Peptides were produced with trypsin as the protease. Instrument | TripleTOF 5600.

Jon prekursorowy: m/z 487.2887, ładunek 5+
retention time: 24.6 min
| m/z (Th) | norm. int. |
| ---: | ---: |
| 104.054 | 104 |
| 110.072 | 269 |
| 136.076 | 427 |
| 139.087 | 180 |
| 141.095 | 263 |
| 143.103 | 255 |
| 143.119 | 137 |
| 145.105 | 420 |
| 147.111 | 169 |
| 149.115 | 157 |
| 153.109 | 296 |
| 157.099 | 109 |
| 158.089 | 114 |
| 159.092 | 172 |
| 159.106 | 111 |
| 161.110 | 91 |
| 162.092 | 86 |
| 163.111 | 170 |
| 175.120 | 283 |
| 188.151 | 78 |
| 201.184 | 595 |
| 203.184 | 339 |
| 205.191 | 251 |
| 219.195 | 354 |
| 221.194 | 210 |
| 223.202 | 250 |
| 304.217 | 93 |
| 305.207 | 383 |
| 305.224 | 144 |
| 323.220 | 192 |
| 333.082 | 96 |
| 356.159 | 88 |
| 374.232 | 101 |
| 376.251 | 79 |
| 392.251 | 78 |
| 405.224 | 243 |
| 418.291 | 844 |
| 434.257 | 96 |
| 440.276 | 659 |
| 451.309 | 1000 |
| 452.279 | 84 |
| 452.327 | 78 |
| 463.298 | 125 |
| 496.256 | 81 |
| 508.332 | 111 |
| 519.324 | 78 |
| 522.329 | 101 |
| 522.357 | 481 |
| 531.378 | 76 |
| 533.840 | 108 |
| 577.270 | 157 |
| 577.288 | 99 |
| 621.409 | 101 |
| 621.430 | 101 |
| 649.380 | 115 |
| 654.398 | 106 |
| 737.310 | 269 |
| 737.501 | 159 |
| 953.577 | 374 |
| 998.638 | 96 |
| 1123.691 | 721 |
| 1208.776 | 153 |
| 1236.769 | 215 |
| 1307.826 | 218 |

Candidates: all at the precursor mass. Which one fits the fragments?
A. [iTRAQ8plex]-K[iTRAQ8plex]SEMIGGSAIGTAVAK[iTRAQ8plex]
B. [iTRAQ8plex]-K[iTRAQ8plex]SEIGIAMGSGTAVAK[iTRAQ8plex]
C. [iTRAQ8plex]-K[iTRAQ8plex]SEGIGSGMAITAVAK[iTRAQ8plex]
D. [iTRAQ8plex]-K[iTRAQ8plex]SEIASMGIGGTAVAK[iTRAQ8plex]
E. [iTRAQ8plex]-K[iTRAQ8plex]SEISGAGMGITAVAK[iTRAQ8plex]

[iTRAQ8plex]-K[iTRAQ8plex]SEIGIAMGSGTAVAK[iTRAQ8plex], choice B. The counts of b and y ions that match are 4 for A, 9 for B, 5 for C, 5 for D and 5 for E.

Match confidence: high, 99%
Labelled peaks:
- 522.357: y_2
- 621.430: y_3
- 737.501: b_1
- 953.577: b_3
- 533.840: b_4++
- 1123.691: b_5
- 1236.769: b_6
- 1307.826: b_7
- 654.398: b_7++
- 1208.776: a_6
- 104.054: Imm-M